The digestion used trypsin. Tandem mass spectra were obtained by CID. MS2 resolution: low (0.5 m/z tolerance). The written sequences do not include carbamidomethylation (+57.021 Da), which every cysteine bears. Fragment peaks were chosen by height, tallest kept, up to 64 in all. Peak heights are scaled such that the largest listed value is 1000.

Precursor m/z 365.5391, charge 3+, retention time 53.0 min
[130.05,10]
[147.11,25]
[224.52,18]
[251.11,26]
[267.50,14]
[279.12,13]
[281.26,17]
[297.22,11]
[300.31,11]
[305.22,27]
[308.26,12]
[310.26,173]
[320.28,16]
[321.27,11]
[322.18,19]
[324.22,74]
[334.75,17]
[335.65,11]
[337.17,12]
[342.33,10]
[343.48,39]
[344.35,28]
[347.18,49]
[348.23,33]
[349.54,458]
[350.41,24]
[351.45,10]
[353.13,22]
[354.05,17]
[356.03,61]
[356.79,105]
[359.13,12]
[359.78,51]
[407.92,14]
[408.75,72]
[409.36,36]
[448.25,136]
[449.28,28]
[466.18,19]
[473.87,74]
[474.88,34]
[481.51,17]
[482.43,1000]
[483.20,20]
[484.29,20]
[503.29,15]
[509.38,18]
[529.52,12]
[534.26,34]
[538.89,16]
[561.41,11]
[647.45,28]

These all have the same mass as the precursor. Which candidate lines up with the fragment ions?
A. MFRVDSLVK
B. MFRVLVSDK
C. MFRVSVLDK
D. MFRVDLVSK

B, namely MFRVLVSDK. Ion types: b and y; matched: 10 for A, 14 for B, 10 for C and 9 for D.

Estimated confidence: 0.99
Ion assignments: 147.11: y(1); 448.25: y(4); 482.43: y(8) 2+; 534.26: b(4); 647.45: b(5); 324.22: b(5) 2+; 251.11: a(2); 449.28: y(4) iso1